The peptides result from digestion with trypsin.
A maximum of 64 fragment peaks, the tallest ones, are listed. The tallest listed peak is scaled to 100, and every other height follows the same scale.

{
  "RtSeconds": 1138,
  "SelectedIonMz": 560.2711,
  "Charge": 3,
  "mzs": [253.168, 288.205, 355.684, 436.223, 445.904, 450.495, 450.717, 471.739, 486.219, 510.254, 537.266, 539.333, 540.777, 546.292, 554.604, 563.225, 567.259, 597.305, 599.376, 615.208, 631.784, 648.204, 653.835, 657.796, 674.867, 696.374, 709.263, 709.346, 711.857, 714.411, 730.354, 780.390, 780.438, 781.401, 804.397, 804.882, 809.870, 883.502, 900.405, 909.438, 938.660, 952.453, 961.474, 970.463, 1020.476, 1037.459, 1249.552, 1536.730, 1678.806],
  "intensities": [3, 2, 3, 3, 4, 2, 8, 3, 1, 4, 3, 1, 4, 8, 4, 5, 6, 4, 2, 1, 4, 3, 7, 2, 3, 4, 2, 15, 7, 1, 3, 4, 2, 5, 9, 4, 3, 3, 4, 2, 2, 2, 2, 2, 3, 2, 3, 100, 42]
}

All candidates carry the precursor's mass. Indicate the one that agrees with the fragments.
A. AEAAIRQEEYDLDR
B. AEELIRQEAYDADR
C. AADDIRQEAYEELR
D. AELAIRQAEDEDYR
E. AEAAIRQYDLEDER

The answer is C. b and y ions matched in the spectrum: 1 for A, 1 for B, 13 for C, 1 for D and 1 for E.

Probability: 0.99
Explained peaks:
y2	288.205
y4	546.292
y5	709.346
y6	780.390
y7	909.438
y9²⁺	597.305
y10²⁺	653.835
y12	1536.730
y13²⁺	804.397
b5	486.219
b9	970.463
b10²⁺	567.259
b11²⁺	631.784
y8-NH3	1020.476
b9-H2O	952.453
precursor-NH3³⁺	554.604
precursor	1678.806